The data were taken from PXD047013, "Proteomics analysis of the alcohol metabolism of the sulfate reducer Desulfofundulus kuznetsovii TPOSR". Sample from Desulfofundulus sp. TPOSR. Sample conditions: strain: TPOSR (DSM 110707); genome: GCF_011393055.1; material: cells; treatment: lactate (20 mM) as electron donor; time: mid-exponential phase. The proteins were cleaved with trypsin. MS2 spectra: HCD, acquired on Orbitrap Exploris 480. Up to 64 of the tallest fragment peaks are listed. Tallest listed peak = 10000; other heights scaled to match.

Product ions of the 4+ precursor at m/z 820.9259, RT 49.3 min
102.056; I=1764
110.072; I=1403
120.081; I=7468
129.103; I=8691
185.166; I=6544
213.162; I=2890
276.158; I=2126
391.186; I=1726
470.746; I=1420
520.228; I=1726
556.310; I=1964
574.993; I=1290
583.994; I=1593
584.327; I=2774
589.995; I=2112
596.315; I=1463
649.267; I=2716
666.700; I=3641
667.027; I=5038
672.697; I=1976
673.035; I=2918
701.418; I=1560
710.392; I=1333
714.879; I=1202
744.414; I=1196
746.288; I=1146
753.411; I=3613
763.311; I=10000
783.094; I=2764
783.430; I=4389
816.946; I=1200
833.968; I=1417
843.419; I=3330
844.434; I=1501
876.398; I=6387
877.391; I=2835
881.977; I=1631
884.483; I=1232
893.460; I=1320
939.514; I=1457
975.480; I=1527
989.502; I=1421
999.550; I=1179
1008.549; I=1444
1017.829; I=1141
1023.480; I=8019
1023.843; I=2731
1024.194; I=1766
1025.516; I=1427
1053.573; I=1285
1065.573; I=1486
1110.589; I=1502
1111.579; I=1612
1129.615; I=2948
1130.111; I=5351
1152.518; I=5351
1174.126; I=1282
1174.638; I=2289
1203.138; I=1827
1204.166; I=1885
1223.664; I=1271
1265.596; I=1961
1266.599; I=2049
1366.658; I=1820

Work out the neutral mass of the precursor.
3279.674 Da, calculated as (m/z − 1.00728) × 4.

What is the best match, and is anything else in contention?
  LVKNFVETEDKLIHTFTLEFLNEEDEK | firm, 99%

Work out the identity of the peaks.
276.158 -> y2, 391.186 -> y3, 520.228 -> y4, 649.267 -> y5, 763.311 -> y6, 876.398 -> y7, 1023.480 -> y8, 1152.518 -> y9, 1265.596 -> y10, 1366.658 -> y11, 989.502 -> y16(2+), 213.162 -> b2, 833.968 -> b14(2+), 556.310 -> b14(3+), 884.483 -> b15(2+), 589.995 -> b15(3+), 1008.549 -> b17(2+), 672.697 -> b17(3+), 710.392 -> b18(3+), 1129.615 -> b19(2+), 753.411 -> b19(3+), 1203.138 -> b20(2+), 129.103 -> y1-18, 746.288 -> y6-17, 999.550 -> b17-18(2+), 185.166 -> a2, 102.056 -> imm(E), 110.072 -> imm(H), 120.081 -> imm(F), 673.035 -> b17(3+) isotope, 1130.111 -> b19(2+) isotope, 1266.599 -> y10 isotope

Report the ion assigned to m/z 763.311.
At m/z 763.311 the ion is y6, which denotes the last 6 residues (NEEDEK), charge 1+.

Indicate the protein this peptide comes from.
NAD(P)H-flavin reductase (SAMN02745219_00969, A0A1M6DM10, Desulfofundulus thermosubterraneus), residues 12 to 38.